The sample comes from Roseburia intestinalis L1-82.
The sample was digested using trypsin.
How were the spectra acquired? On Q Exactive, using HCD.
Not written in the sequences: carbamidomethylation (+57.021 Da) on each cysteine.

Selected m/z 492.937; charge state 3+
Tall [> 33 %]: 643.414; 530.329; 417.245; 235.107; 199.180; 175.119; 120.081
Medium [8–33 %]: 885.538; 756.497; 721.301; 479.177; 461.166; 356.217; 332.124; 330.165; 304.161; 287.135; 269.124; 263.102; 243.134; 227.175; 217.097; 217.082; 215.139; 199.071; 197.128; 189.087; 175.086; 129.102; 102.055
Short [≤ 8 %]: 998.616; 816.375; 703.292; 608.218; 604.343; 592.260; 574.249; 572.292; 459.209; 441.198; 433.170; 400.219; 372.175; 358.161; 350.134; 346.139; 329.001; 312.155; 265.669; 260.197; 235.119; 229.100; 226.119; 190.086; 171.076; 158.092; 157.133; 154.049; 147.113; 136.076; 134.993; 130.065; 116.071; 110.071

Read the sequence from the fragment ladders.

The precursor ion (m/z 492.937, charge 3+) has a neutral mass of 1475.789 Da.

y ladder from the C-terminus, baseline water + proton = 19.018:
y1 175.119: +156.101 = R
y2 304.161: +129.042 = E
y3 417.245: +113.084 = L/I
y4 530.329: +113.084 = L/I
y5 643.414: +113.085 = L/I
y6 756.497: +113.083 = L/I
y7 885.538: +129.041 = E
y8 998.616: +113.078 = L/I
MH+ minus the last y ion: 478.18 = residues not identified by this step

Take a proton (1.007) as the start and read the b series from the N-terminus:
b2 263.102: +262.095 = perhaps D + F, or M + M (order unknown)
b3 350.134: +87.032 = S
b4 479.177: +129.043 = E
b5 592.260: +113.083 = L/I
b6 721.301: +129.041 = E

Reading, N- to C-terminus: [gap 262.095]SELELLLLER (unresolved stretches are given as masses). L stands for leucine or isoleucine, which have the same mass.

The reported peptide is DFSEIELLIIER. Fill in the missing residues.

Gap 262.095 -> DF (262.095)
Peptide mass: 1475.787 Da (calculated).

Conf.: 99%
Fragment ions: 175.119 = y1, 304.161 = y2, 417.245 = y3, 530.329 = y4, 265.669 = y4^2, 643.414 = y5, 756.497 = y6, 885.538 = y7, 998.616 = y8, 263.102 = b2, 350.134 = b3, 479.177 = b4, 592.260 = b5, 721.301 = b6, 158.092 = y1-NH3, 287.135 = y2-NH3, 400.219 = y3-NH3, 332.124 = b3-H2O, 461.166 = b4-H2O, 574.249 = b5-H2O, 703.292 = b6-H2O, 816.375 = b7-H2O, 235.107 = a2, 189.087 = int. SE-CO, 199.071 = int. SE-H2O, 199.180 = int. LL-CO, 215.139 = int. EI-CO, 217.082 = int. SE, 227.175 = int. LL, 243.134 = int. EI, 312.155 = int. SEI-H2O, 330.165 = int. SEI, 356.217 = int. IEL, 372.175 = int. EIE, 459.209 = int. SEIE, 102.055 = imm(E), 120.081 = imm(F)